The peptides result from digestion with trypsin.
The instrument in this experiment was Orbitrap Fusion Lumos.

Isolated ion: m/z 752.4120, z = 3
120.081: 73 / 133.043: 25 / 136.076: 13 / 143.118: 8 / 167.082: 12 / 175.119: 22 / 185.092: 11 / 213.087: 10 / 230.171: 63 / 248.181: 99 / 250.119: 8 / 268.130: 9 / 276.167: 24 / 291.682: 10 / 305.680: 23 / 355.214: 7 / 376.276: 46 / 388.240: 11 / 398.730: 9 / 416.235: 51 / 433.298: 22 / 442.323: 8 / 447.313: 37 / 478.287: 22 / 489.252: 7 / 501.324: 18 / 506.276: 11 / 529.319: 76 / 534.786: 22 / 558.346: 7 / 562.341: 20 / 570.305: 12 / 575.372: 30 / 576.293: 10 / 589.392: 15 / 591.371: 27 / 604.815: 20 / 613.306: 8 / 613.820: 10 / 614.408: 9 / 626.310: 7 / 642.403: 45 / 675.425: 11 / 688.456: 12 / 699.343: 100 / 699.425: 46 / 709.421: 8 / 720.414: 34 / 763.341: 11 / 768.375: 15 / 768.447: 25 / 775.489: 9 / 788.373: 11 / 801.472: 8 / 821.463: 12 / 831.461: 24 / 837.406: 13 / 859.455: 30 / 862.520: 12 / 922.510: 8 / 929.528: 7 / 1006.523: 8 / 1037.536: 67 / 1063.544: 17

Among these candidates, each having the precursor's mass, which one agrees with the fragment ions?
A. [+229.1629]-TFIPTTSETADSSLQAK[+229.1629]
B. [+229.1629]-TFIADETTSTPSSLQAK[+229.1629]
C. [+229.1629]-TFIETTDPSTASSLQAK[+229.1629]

C - [+229.1629]-TFIETTDPSTASSLQAK[+229.1629].

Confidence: near certain
Assignments: 120.081 (immonium F) | 230.171 (intact tag) | 376.276 (y1) | 447.313 (y2) | 478.287 (b2) | 558.346 (y3-NH3) | 575.372 (y3) | 591.371 (b3) | 688.456 (y4) | 720.414 (b4) | 775.489 (y5) | 821.463 (b5) | 862.520 (y6) | 922.510 (b6) | 1037.536 (b7)